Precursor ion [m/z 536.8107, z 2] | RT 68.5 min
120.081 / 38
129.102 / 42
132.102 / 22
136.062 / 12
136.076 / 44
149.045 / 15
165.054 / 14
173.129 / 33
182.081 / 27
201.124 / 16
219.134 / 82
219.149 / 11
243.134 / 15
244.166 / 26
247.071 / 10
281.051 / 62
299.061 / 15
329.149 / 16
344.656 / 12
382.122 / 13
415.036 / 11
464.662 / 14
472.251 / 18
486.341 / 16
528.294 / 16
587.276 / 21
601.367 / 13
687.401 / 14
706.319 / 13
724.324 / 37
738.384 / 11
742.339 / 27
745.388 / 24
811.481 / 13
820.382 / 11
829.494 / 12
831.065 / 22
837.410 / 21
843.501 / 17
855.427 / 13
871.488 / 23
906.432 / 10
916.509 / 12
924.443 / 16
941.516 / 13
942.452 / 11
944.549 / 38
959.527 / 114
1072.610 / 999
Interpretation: RSIDDVVRL
Probability correct: 90%
Monoisotopic mass: 1071.6037 Da
Precursor mass error: +3.0 ppm
Matched intensity: 54%
Backbone bonds with an ion: 4 of 8
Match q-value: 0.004
From protein: Menin (MEN1, O00255)
Measured neutral mass: 1071.607 Da
Order not shown by the fragments: S2-D4, V6-R8
Assigned peaks: 132.102: y1, 486.341: y4, 601.367: y5, 916.509: y8, 472.251: b4, 587.276: b5, 941.516: b8, 528.294: precursor-NH3++, 1072.610: precursor

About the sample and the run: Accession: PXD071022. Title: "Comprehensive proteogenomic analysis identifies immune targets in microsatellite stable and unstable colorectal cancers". Sample source (organism): Homo sapiens. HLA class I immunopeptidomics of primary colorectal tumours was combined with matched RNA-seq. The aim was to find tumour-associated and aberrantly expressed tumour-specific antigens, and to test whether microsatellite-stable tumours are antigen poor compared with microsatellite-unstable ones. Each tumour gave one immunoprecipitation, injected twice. Enzyme: none (no digestion step). Instrument for these spectra: Orbitrap Ascend.